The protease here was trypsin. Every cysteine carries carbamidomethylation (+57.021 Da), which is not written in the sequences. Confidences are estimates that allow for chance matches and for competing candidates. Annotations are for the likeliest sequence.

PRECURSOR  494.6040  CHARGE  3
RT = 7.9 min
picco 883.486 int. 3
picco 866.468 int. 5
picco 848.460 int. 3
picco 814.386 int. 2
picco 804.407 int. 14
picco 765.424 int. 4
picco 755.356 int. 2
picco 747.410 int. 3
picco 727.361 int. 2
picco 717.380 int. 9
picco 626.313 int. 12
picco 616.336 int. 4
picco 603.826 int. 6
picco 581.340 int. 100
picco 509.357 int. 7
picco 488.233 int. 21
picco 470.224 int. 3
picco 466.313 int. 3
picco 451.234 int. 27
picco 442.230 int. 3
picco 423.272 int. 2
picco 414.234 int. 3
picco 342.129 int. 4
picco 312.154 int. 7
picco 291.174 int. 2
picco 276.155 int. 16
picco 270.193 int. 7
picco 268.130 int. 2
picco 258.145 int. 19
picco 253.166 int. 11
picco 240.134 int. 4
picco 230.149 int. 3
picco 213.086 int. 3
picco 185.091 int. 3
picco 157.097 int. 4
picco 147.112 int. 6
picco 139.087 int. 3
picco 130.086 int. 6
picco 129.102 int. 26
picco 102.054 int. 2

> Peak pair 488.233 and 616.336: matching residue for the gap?
Observed difference: 128.103. Matching residue: lysine (K). Residue mass: 128.095.

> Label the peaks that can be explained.
- 147.11: y1 +K
- 276.16: y2 +E
- 488.23: y4 +PD
- 616.34: y5 +K
- 717.38: y6 +T
- 804.41: y7 +S
- 451.23: y8++ +P
- 270.19: b2 +LR
- 466.31: b4 +PV
- 581.34: b5 +D
- 291.17: b5++
- 765.42: b7 +PS
- 866.47: b8 +T
- 603.83: b11++ +KPD
- 129.10: y1-H2O
- 130.09: y1-NH3
- 258.15: y2-H2O
- 470.22: y4-H2O
- 442.23: y8-H2O++
- 253.17: b2-NH3
- 747.41: b7-H2O
- 848.46: b8-H2O
- 157.10: internal PS-CO
- 185.09: internal PS
- 213.09: internal DP
- 230.15: internal TK
- 312.15: internal PVD
- 342.13: internal PDE
- 414.23: internal PSTK
- 626.31: internal PSTKPD
- 102.05: imm E

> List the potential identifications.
{"LRPVDPSTKPDEK": "99%"}

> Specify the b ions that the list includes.
b2, b4, b5, b7, b8 and b11.

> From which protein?
non-specific serine/threonine protein kinase (SMACR_07255, A0A8S8ZHY9), residues 589 to 601.

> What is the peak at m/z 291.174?
m/z 291.174 is b5++: the first 5 residues (LRPVD), charge 2+.